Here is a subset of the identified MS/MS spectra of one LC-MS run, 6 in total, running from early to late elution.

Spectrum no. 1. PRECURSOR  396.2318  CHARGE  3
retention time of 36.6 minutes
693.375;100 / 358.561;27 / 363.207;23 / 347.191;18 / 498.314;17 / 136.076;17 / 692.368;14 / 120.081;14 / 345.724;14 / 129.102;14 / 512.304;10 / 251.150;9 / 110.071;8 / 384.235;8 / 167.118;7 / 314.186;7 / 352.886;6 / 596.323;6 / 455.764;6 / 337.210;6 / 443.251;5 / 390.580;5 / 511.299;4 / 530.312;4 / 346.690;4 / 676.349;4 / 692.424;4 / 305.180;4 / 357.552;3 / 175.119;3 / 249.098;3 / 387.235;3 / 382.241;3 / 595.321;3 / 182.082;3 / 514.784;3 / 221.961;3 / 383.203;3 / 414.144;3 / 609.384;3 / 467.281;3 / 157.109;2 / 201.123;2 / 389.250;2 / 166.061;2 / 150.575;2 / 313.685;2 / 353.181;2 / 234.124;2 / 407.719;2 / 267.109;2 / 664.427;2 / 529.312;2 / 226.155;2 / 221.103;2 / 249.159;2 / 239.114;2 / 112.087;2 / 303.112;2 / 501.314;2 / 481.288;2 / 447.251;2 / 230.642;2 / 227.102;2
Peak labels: y4 = 501.31 | b2^2 = 157.11 | b3^2 = 230.64 | b6^2 = 407.72 | b3-NH3 = 443.25 | imm R-NH3 = 112.09 | imm F = 120.08
Best match: RRFPEQVRV
How sure: probable

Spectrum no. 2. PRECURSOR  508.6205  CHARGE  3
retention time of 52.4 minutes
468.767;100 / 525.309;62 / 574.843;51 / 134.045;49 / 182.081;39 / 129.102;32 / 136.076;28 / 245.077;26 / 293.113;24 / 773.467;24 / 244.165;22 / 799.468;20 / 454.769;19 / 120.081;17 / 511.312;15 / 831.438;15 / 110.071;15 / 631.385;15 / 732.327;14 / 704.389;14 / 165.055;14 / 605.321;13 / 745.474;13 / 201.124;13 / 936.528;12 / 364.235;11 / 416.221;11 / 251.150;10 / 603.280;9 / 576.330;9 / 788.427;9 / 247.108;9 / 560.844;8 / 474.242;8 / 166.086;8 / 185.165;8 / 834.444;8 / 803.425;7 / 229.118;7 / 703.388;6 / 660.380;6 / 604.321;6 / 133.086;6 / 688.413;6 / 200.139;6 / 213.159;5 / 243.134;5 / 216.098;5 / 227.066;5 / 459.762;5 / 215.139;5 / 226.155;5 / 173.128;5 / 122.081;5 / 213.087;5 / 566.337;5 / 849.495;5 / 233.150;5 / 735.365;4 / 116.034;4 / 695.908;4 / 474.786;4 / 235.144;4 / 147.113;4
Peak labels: y1 = 134.05 | b2 = 201.12 | b8 = 799.47 | b9 = 936.53 | b9^2 = 468.77 | b10^2 = 525.31 | b11^2 = 574.84 | b12^2 = 631.39 | b13^2 = 695.91 | y1-H2O = 116.03 | y2-H2O = 245.08 | y11-NH3^2 = 604.32 | b9-H2O^2 = 459.76 | a2 = 173.13 | int. IV-CO = 185.17 | int. KA = 200.14 | int. IV = 213.16 | int. LE-CO = 215.14 | int. LE = 243.13 | int. HI = 251.15 | imm H = 110.07
Best match: LSVKAQTAHIVLED
How sure: secure

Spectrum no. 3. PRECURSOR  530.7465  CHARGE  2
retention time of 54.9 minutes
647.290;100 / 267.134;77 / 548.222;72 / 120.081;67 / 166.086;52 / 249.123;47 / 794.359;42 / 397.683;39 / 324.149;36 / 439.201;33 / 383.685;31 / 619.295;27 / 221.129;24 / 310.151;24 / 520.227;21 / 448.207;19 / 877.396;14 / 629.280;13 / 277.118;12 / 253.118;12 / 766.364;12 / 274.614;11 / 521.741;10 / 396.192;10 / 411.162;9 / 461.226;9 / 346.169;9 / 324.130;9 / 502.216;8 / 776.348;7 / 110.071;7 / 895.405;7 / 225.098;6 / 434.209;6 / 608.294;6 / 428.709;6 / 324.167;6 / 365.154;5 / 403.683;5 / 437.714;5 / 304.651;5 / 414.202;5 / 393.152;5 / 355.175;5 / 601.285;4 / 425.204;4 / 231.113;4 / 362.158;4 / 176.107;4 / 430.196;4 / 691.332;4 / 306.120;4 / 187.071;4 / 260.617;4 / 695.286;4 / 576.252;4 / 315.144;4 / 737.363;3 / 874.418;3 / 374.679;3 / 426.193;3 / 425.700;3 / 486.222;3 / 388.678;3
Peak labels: y1 = 166.09 | y2 = 267.13 | y3 = 414.20 | y6 = 737.36 | y7 = 874.42 | y7^2 = 437.71 | b2 = 187.07 | b3 = 324.13 | b4 = 411.16 | b5 = 548.22 | b5^2 = 274.61 | b6 = 647.29 | b6^2 = 324.15 | b7 = 794.36 | b7^2 = 397.68 | b8 = 895.41 | b8^2 = 448.21 | y2-H2O = 249.12 | y3-H2O = 396.19 | y7-H2O^2 = 428.71 | y8-H2O^2 = 486.22 | b3-H2O = 306.12 | b4-H2O = 393.15 | b6-H2O = 629.28 | b6-H2O^2 = 315.14 | b7-H2O = 776.35 | b7-H2O^2 = 388.68 | b8-H2O = 877.40 | b8-H2O^2 = 439.20 | a5 = 520.23 | a6 = 619.30 | a7 = 766.36 | precursor-H2O^2 = 521.74 | int. HS = 225.10 | int. SHV = 324.17 | int. HSH = 362.16 | int. HSHV = 461.23 | imm H = 110.07 | imm F = 120.08
Best match: ADHSHVFTF
How sure: secure

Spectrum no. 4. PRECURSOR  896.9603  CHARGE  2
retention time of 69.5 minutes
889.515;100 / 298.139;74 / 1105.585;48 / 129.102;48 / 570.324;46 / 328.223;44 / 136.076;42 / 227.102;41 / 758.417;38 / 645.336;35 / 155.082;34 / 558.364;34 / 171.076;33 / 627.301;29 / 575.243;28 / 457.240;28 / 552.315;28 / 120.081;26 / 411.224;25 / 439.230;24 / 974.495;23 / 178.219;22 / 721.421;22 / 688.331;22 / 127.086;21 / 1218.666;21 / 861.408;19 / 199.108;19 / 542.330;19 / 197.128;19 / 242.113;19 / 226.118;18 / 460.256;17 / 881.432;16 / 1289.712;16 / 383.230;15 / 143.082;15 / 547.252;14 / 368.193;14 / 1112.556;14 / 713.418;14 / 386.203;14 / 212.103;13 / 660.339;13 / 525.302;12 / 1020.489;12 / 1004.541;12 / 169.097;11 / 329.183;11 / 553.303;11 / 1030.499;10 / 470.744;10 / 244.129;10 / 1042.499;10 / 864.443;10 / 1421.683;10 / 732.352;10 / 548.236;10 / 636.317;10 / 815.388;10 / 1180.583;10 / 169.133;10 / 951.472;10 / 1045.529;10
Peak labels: y5 = 558.36 | y6 = 721.42 | y8 = 889.52 | y9 = 1004.54 | y10 = 1105.59 | y10^2 = 553.30 | y11 = 1218.67 | y12 = 1289.71 | y14^2 = 758.42 | b6 = 575.24 | b7 = 688.33 | a6 = 547.25 | a7 = 660.34 | int. PEA = 298.14 | int. PEAI = 411.22 | int. PAYK = 460.26 | int. PEAITD = 627.30 | int. PAYKGQ = 645.34 | imm Y = 136.08
Best match: GGYPEAITDPAYKGQIL
How sure: secure

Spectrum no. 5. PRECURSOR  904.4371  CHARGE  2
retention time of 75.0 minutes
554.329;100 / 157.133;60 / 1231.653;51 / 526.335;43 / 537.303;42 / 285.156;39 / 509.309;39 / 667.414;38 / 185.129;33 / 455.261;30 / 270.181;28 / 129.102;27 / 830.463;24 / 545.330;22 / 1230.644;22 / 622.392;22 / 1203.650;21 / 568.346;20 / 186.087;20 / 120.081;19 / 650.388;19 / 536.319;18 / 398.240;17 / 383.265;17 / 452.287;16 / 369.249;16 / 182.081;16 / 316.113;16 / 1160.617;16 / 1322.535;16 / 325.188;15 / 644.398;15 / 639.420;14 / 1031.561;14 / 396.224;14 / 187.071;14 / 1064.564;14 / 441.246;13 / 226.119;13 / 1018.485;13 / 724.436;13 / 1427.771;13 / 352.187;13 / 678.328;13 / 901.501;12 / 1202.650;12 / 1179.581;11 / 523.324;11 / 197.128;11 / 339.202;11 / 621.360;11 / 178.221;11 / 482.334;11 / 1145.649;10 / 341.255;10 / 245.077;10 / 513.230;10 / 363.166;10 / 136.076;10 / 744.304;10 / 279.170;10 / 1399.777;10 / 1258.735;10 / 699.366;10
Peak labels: y5 = 545.33 | y6 = 644.40 | y8 = 830.46 | y9 = 901.50 | y10 = 1064.56 | y11 = 1179.58 | b2 = 185.13 | b7 = 744.30 | a2 = 157.13 | imm Y = 136.08
Best match: AIADEEDYAGEVKDLGL
How sure: probable

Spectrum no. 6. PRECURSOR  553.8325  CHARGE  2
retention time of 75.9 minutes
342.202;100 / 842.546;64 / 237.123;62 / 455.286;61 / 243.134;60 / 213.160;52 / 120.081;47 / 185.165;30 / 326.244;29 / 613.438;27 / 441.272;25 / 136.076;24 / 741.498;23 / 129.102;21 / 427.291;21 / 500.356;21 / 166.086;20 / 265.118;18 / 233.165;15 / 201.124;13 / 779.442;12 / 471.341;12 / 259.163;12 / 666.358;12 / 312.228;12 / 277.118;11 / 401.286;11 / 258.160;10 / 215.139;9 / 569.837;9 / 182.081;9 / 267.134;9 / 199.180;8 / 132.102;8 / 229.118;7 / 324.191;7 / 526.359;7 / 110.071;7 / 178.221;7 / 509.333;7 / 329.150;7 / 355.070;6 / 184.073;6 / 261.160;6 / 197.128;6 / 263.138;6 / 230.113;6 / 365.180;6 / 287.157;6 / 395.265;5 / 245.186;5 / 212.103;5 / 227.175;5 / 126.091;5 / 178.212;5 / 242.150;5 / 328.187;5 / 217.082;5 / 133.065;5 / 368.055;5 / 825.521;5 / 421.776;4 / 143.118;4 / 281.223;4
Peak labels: y1 = 132.10 | y2 = 245.19 | y3 = 401.29 | y4 = 500.36 | y5 = 613.44 | y6 = 741.50 | y7 = 842.55 | y7^2 = 421.78 | b2 = 265.12 | y2-H2O = 227.18 | y7-NH3 = 825.52 | a2 = 237.12 | imm Y = 136.08
Best match: TYTQLVRLI
How sure: secure

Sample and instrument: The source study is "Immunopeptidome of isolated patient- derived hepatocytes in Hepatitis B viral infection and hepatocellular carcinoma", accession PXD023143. Sample source (organism): Homo sapiens. The sample: extract: HLA-I bound peptides (immunoprecipitation). The experiment did not involve protease digestion of the sample. Instrument used: Orbitrap Fusion Lumos. Fragmentation used: HCD.